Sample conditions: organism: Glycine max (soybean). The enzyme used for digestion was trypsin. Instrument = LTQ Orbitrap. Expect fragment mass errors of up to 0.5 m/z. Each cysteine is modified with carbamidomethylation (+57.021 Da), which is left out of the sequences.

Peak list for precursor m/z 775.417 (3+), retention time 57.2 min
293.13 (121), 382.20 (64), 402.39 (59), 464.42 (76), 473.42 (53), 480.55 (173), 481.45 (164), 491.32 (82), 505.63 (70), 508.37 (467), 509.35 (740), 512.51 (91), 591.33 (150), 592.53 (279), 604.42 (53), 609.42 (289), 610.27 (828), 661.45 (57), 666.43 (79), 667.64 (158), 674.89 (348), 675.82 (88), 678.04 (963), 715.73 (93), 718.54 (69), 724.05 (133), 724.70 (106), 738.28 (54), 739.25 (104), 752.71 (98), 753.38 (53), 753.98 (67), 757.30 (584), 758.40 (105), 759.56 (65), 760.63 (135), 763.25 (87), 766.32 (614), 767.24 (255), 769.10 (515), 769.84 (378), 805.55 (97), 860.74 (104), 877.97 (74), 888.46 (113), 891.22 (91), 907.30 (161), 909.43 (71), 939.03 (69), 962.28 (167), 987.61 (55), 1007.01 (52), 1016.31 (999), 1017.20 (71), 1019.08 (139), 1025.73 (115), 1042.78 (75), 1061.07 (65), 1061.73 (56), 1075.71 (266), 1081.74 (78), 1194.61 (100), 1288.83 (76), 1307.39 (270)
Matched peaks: y3 (402.39) | y4 (473.42) | y16^2+ (907.30) | b5 (512.51) | b6 (609.42) | b13^2+ (667.64) | b14^2+ (724.05) | b15^2+ (805.55) | b18^2+ (962.28) | b19^2+ (1019.08) | b20^2+ (1075.71) | b4-NH3 (382.20) | b6-H2O (591.33) | prec-H2O^3+ (769.84)
Top hit: LGNNLPTPQEVVALYNQANIR
Estimated confidence: 60%
Other possibilities: none in contention